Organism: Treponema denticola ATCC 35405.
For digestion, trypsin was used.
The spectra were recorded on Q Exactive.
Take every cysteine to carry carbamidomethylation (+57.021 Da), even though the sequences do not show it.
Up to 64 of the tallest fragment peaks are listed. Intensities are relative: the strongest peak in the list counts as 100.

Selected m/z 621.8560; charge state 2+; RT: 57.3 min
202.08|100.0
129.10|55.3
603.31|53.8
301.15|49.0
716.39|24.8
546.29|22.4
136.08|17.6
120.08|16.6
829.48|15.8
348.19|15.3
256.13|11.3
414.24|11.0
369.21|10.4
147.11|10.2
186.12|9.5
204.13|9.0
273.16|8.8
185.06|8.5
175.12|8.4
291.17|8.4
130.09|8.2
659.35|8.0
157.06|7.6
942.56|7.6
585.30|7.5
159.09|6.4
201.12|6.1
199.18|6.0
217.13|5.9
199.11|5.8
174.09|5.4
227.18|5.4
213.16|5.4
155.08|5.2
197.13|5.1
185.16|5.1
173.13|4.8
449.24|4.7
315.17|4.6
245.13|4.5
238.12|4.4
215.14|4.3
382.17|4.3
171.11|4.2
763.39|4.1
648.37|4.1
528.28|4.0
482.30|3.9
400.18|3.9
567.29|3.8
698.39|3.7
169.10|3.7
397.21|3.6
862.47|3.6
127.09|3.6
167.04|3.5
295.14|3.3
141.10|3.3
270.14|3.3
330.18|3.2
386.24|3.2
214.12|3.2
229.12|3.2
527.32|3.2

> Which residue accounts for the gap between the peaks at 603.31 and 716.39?
The gap is 113.08, which matches leucine or isoleucine (L/I), residue mass 113.08.

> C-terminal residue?
K (lysine).

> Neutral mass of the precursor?
It is 1241.697 Da, since (m/z − 1.00728) × 2 gives that value.

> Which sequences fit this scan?
SNVLLLGPTGSGK
Confidence: confident

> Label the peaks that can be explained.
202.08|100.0 [b2]
129.10|55.3 [y1-H2O]
603.31|53.8 [y7]
301.15|49.0 [b3]
716.39|24.8 [y8]
546.29|22.4 [y6]
136.08|17.6 [unassigned]
120.08|16.6 [unassigned]
829.48|15.8 [y9]
348.19|15.3 [y4]
256.13|11.3 [int. GPT]
414.24|11.0 [b4]
369.21|10.4 [int. LGPT]
147.11|10.2 [y1]
186.12|9.5 [y2-H2O]
204.13|9.0 [y2]
273.16|8.8 [a3]
185.06|8.5 [b2-NH3]
175.12|8.4 [unassigned]
291.17|8.4 [y3]
130.09|8.2 [y1-NH3]
659.35|8.0 [unassigned]
157.06|7.6 [unassigned]
942.56|7.6 [y10]
585.30|7.5 [y7-H2O]
159.09|6.4 [unassigned]
201.12|6.1 [unassigned]
199.18|6.0 [int. LL-CO]
217.13|5.9 [unassigned]
199.11|5.8 [int. PT]
174.09|5.4 [a2]
227.18|5.4 [int. LL]
213.16|5.4 [int. VL]
155.08|5.2 [int. GP]
197.13|5.1 [unassigned]
185.16|5.1 [int. VL-CO]
173.13|4.8 [unassigned]
449.24|4.7 [y5]
315.17|4.6 [unassigned]
245.13|4.5 [unassigned]
238.12|4.4 [int. GPT-H2O]
215.14|4.3 [unassigned]
382.17|4.3 [unassigned]
171.11|4.2 [int. LG]
763.39|4.1 [unassigned]
648.37|4.1 [unassigned]
528.28|4.0 [y6-H2O]
482.30|3.9 [unassigned]
400.18|3.9 [int. PTGSG]
567.29|3.8 [unassigned]
698.39|3.7 [y8-H2O]
169.10|3.7 [unassigned]
397.21|3.6 [b4-NH3]
862.47|3.6 [unassigned]
127.09|3.6 [int. GP-CO]
167.04|3.5 [unassigned]
295.14|3.3 [unassigned]
141.10|3.3 [unassigned]
270.14|3.3 [unassigned]
330.18|3.2 [y4-H2O]
386.24|3.2 [a4]
214.12|3.2 [int. NV]
229.12|3.2 [unassigned]
527.32|3.2 [b5]

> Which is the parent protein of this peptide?
ATP-dependent Clp protease ATP-binding subunit ClpX (clpX, Q73M37), residues 110 to 122.

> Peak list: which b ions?
b2, b3, b4 and b5.

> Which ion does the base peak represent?
The signal at m/z 202.08 is annotated b2: the first 2 residues (SN), charge 1+.

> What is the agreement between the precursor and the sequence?
By calculation the m/z is 621.8563, which means an error of -0.4 ppm.